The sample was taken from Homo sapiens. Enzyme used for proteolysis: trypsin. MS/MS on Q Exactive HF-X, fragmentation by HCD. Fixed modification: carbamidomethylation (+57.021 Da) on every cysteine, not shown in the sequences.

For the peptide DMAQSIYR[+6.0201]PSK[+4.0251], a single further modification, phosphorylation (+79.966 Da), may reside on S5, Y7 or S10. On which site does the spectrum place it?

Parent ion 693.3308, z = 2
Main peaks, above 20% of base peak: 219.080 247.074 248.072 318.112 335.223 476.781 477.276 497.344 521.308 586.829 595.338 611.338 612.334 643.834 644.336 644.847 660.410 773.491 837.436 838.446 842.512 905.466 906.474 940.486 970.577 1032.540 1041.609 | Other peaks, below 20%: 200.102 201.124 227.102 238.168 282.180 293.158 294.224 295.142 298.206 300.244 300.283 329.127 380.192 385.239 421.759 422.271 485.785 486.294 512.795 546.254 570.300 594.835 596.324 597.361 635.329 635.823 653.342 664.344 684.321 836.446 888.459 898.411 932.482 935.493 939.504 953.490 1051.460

The fragment evidence, y5 at 660.410 and y6 at 773.491, agrees with S5 but not with Y7. S5, not S10, is consistent with y3 at 335.223, y4 at 497.344 and y5 at 660.410. The position is S5, as in DMAQS[+79.9663]IYR[+6.0201]PSK[+4.0251].

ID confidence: 0.99
Interpreted peaks:
- 238.168: y2
- 335.223: y3
- 497.344: y4
- 660.410: y5
- 773.491: y6
- 940.486: y7
- 570.300: y9++
- 635.823: y10++
- 247.074: b2
- 318.112: b3
- 842.512: y7-H3PO4
- 421.759: y7-H3PO4++
- 970.577: y8-H3PO4
- 485.785: y8-H3PO4++
- 1041.609: y9-H3PO4
- 521.308: y9-H3PO4++
- 586.829: y10-H3PO4++
- 219.080: a2
- 644.336: precursor-H3PO4++
- 684.321: precursor-H2O++
- 200.102: AQ internal